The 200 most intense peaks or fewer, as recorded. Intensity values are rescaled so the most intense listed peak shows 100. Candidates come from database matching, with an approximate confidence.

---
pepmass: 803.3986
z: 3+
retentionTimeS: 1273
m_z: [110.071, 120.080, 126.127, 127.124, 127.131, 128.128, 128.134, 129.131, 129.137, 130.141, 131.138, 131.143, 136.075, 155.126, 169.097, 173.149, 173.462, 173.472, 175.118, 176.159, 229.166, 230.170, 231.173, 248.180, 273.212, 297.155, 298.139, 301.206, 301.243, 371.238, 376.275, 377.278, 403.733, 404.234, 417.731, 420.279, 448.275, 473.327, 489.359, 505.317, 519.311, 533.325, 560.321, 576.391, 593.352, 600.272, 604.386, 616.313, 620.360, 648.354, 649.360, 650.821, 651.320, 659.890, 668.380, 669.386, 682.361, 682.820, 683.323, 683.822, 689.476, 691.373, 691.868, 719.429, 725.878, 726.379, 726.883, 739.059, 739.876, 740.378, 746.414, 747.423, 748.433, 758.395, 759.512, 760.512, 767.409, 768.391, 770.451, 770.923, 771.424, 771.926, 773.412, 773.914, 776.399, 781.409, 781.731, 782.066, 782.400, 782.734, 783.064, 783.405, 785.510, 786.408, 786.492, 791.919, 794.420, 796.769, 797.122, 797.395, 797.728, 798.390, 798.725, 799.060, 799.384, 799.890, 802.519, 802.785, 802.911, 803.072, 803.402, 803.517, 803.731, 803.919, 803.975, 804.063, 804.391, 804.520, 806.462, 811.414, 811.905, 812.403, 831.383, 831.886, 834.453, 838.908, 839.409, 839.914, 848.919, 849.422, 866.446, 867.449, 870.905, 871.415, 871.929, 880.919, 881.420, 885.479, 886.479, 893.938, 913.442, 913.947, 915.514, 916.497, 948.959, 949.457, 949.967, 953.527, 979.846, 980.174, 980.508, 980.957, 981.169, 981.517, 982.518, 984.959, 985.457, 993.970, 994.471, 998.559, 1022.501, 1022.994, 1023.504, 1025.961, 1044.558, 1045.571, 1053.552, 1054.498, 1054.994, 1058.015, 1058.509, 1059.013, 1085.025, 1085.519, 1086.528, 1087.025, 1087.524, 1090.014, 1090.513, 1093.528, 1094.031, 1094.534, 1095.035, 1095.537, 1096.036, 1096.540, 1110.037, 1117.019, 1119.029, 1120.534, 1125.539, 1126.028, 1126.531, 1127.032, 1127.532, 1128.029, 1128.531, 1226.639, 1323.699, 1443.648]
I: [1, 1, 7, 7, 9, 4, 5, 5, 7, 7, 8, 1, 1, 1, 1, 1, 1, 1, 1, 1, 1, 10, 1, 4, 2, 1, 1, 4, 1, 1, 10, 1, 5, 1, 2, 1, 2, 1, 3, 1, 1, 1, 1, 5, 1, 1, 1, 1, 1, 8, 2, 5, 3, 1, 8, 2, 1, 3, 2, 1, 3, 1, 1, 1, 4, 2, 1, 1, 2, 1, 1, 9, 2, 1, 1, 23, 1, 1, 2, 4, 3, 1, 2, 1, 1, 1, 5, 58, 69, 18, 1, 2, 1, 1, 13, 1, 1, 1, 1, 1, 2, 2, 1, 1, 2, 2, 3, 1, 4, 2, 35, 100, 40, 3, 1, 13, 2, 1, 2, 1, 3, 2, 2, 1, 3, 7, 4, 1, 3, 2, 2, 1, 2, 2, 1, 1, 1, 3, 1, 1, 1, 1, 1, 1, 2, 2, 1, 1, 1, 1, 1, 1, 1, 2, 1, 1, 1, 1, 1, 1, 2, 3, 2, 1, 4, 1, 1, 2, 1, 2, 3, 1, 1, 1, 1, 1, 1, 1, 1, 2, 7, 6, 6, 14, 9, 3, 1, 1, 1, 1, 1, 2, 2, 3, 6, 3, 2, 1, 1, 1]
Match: (+229.16)-AFAEVPAEYRDM(+15.99)DYEK(+229.16) [0.99]
Precursor mass error: -1.3 ppm; Intensity explained: 54%; Cleavages seen: 12 of 15; Precursor neutral mass: 2407.174 Da
Explained peaks:
| m/z | ion |
|---|---|
| 120.080 | immonium F |
| 126.127 | tag reporter |
| 127.124 | tag reporter |
| 127.131 | tag reporter |
| 128.128 | tag reporter |
| 128.134 | tag reporter |
| 129.131 | tag reporter |
| 129.137 | tag reporter |
| 130.141 | tag reporter |
| 131.138 | tag reporter |
| 131.143 | tag reporter |
| 136.075 | immonium Y |
| 230.170 | whole tag |
| 231.173 | whole tag iso1 |
| 273.212 | a1+ |
| 298.139 | int PAE |
| 301.206 | b1+ |
| 376.275 | y1+ |
| 377.278 | y1+ iso1 |
| 420.279 | a2+ |
| 448.275 | b2+ |
| 505.317 | y2+ |
| 519.311 | b3+ |
| 620.360 | a4+ |
| 648.354 | b4+ |
| 649.360 | b4+ iso1 |
| 650.821 | y8-CH4SO++ |
| 651.320 | y8-CH4SO++ iso1 |
| 668.380 | y3+ |
| 669.386 | y3+ iso1 |
| 682.361 | b10++ |
| 682.820 | y8++ |
| 683.323 | y8++ iso1 |
| 683.822 | y8++ iso2 |
| 719.429 | a5+ |
| 739.876 | b11++ |
| 740.378 | b11++ iso1 |
| 747.423 | b5+ |
| 782.066 | parent-CH4SO+++ |
| 782.400 | parent-CH4SO+++ iso1 |
| 782.734 | parent-CH4SO+++ iso2 |
| 783.064 | parent-CH4SO+++ iso3 |
| 797.395 | parent-H2O+++ |
| 797.728 | parent-H2O+++ iso1 |
| 799.384 | y11-CH4SO++ |
| 799.890 | y11-CH4SO++ iso1 |
| 803.402 | parent+++ |
| 803.731 | parent+++ iso1 |
| 804.063 | parent+++ iso2 |
| 804.391 | parent+++ iso3 |
| 831.383 | y11++ |
| 831.886 | y11++ iso1 |
| 848.919 | y12-CH4SO++ |
| 849.422 | y12-CH4SO++ iso1 |
| 866.446 | y5-CH4SO+ |
| 867.449 | y5-CH4SO+ iso1 |
| 870.905 | b13++ |
| 871.415 | b13++ iso1 |
| 880.919 | y12++ |
| 881.420 | y12++ iso1 |
| 915.514 | b7+ |
| 948.959 | y14-CH4SO++ |
| 949.457 | y14-CH4SO++ iso1 |
| 949.967 | y14-CH4SO++ iso2 |
| 980.957 | y14++ |
| 1022.501 | y15-CH4SO++ |
| 1022.994 | y15-CH4SO++ iso1 |
| 1023.504 | y15-CH4SO++ iso2 |
| 1044.558 | b8+ |
| 1045.571 | b8+ iso1 |
| 1054.498 | y15++ |
| 1054.994 | y15++ iso1 |

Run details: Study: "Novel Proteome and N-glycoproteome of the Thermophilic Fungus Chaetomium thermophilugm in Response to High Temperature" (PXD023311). The sample analysed here came from Thermochaetoides thermophila. Recorded for this sample: strain: CGMCC 3.17990; material: mycelium; medium: CCM medium; time: 3 days growth; temperature: 30, 50 and 55 °C mixed in one TMT set; fraction: 6. Peptides were produced with trypsin as the protease. The instrument in this experiment was Q Exactive Plus; ions were fragmented by HCD.